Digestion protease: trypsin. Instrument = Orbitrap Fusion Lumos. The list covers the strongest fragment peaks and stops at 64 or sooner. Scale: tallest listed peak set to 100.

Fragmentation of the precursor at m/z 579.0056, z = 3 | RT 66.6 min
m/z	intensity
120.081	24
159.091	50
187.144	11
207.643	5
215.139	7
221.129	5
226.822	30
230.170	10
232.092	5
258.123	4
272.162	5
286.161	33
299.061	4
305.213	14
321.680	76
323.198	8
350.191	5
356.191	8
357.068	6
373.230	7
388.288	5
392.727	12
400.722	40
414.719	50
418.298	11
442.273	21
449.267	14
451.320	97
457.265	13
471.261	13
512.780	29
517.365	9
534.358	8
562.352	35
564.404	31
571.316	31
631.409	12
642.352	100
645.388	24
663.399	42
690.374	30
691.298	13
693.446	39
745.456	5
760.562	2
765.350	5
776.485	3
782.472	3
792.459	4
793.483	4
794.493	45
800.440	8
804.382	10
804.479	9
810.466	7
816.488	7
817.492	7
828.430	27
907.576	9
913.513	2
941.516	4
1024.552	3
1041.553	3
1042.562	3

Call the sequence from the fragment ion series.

The uncharged mass of the precursor at m/z 579.0056 (3+) is 1733.995 Da.

The y series goes from the C-terminus, and its starting value is water plus a proton (19.018):
y1 451.320: +432.302 = K(+304.21)
y3 693.446: +242.126 = a gap that may be E + L/I (this step gives no order)
y4 794.493: +101.047 = T
y5 907.576: +113.083 = L/I
Gap from the last y ion to MH+: 827.43 = a stretch of undetermined residues

Here is the b series, read from the N-terminus and starting from a proton (1.007):
b1 442.273: +441.266 = H with the terminal +304.21
b2 571.316: +129.043 = E
b3 642.352: +71.036 = A
b4 828.430: +186.078 = W
b5 941.516: +113.086 = L/I
b6 1042.562: +101.046 = T
Subtracting water and the last b ion from MH+: 674.43 = a stretch of undetermined residues

These steps get as far as [TMTpro]-HEAWLT{242.126}K[TMTpro], leaving the gaps open. L = Leu or Ile.

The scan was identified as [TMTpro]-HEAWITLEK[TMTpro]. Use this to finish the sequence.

- LE: calculated 242.127, observed 242.126
Whole peptide: calculated 1733.996 Da, measured 1733.995.

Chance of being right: 0.99
Explained peaks: y1+ 451.320 | y3+ 693.446 | y4+ 794.493 | y5+ 907.576 | b1+ 442.273 | b2+ 571.316 | b2++ 286.161 | b3+ 642.352 | b3++ 321.680 | b4+ 828.430 | b4++ 414.719 | b5+ 941.516 | b5++ 471.261 | b6+ 1042.562 | y2-H2O+ 562.352 | y4-H2O+ 776.485 | b6-H2O+ 1024.552 | b6-H2O++ 512.780 | a4+ 800.440 | internal IT-CO 187.144 | internal IT 215.139 | internal AW 258.123 | internal ITLE 457.265 | imm(W) 159.091 | cleaved tag 305.213
Likely also present: [TMTpro]-LVNNAILGGTDADR [z=3] - b2+ 517.365 | b3+ 631.409 | y7+ 691.298 | b4+ 745.456 | y8+ 804.382 | b5+ 816.488